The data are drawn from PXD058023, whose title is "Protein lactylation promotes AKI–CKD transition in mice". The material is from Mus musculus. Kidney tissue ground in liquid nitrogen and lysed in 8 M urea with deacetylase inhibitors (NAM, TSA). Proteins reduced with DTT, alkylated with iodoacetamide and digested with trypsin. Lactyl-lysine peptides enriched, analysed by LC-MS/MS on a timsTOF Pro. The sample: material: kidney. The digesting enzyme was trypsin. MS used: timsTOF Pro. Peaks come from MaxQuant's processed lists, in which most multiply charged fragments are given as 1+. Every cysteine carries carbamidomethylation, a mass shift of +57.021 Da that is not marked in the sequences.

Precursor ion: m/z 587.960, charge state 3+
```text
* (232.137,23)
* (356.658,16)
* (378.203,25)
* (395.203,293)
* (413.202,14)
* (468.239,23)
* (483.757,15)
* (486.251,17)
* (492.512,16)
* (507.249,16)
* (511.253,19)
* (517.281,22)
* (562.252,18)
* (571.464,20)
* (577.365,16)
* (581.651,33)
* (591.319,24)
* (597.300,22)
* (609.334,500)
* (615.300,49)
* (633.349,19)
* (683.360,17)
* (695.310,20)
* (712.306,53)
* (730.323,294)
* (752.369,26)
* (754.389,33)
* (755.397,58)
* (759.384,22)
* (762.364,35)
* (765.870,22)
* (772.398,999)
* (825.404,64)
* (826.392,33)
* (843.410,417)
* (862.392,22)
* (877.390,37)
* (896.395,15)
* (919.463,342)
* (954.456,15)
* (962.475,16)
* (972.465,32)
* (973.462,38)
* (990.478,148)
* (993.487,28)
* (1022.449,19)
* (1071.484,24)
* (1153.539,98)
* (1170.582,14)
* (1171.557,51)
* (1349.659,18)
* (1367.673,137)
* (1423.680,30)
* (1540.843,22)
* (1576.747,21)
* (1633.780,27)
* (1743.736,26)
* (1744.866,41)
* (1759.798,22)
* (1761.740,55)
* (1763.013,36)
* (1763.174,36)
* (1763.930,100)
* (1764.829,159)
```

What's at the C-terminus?
Arginine, written R.

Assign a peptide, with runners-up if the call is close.
1) EKDLEDLFYK[+86.0368]YGR, probability 90%

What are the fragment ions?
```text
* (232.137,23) y2
* (356.658,16) b6-H2O²⁺
* (378.203,25) int(YK[+86.0368])
* (395.203,293) y3
* (413.202,14) b7-H2O²⁺
* (468.239,23) b4-H2O
* (483.757,15) ?
* (486.251,17) b4
* (492.512,16) ?
* (507.249,16) ?
* (511.253,19) ?
* (517.281,22) ?
* (562.252,18) ?
* (571.464,20) ?
* (577.365,16) ?
* (581.651,33) ?
* (591.319,24) y4-H2O
* (597.300,22) ?
* (609.334,500) y4
* (615.300,49) b5
* (633.349,19) ?
* (683.360,17) ?
* (695.310,20) ?
* (712.306,53) b6-H2O
* (730.323,294) b6
* (752.369,26) ?
* (754.389,33) ?
* (755.397,58) ?
* (759.384,22) ?
* (762.364,35) ?
* (765.870,22) b11²⁺
* (772.398,999) y5
* (825.404,64) b7-H2O
* (826.392,33) b7-NH3
* (843.410,417) b7
* (862.392,22) ?
* (877.390,37) ?
* (896.395,15) ?
* (919.463,342) y6
* (954.456,15) ?
* (962.475,16) a8
* (972.465,32) b8-H2O
* (973.462,38) b8-NH3
* (990.478,148) b8
* (993.487,28) ?
* (1022.449,19) ?
* (1071.484,24) ?
* (1153.539,98) b9
* (1170.582,14) ?
* (1171.557,51) ?
* (1349.659,18) b10-H2O
* (1367.673,137) b10
* (1423.680,30) ?
* (1540.843,22) ?
* (1576.747,21) ?
* (1633.780,27) ?
* (1743.736,26) ?
* (1744.866,41) ?
* (1759.798,22) ?
* (1761.740,55) ?
* (1763.013,36) ?
* (1763.174,36) ?
* (1763.930,100) ?
* (1764.829,159) ?
```

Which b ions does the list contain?
b4, b5, b6, b7, b8, b9, b10 and b11.

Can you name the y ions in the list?
y2, y3, y4, y5 and y6.

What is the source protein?
Serine/arginine-rich splicing factor 9 (Srsf9, Q9D0B0), residues 28 to 40.